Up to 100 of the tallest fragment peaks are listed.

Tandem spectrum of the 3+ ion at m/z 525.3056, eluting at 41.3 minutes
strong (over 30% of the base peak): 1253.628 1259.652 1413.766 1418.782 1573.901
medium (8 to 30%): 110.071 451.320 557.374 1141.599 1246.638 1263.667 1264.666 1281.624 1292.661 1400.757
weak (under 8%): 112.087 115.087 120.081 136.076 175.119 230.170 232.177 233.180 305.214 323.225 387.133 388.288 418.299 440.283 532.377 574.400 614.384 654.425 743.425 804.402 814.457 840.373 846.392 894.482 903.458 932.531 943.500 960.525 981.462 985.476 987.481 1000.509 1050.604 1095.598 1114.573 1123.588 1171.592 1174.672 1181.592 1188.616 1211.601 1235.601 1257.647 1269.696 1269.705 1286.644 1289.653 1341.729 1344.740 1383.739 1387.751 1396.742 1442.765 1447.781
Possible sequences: {"(+304.21)-LRPC(+57.02)EYK(+304.21)": "probable, 90%"}
Calculated monoisotopic mass: 1572.8943 Da
Mass error: +0.4 ppm
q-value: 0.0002
Protein: Zinc finger protein neuro-d4 (Dpf1, P56163)
Assigned peaks: 112.087 is R-NH3 immonium; 136.076 is Y immonium; 305.214 is cleaved tag; 418.299 is b1; 451.320 is y1; 557.374 is b2-NH3; 574.400 is b2; 614.384 is y2; 654.425 is b3-NH3; 743.425 is y3; 814.457 is b4-NH3; 903.458 is y4; 932.531 is a5; 943.500 is b5-NH3; 960.525 is b5; 1000.509 is y5; 1095.598 is a6; 1123.588 is b6; 1573.901 is p

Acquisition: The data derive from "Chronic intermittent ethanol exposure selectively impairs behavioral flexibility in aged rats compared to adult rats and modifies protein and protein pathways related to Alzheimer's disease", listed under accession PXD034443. Sample from Rattus norvegicus. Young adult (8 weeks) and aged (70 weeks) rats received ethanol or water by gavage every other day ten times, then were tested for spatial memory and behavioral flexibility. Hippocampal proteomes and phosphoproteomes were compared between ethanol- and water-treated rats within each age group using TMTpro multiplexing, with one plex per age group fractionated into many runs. Recorded for this sample: material: hippocampus; time: young adult (8 weeks old at start); tmt mix: ethanol gavage and water gavage rats; fraction: 11. Protein cleavage by trypsin. What were the spectra measured on? Q Exactive HF.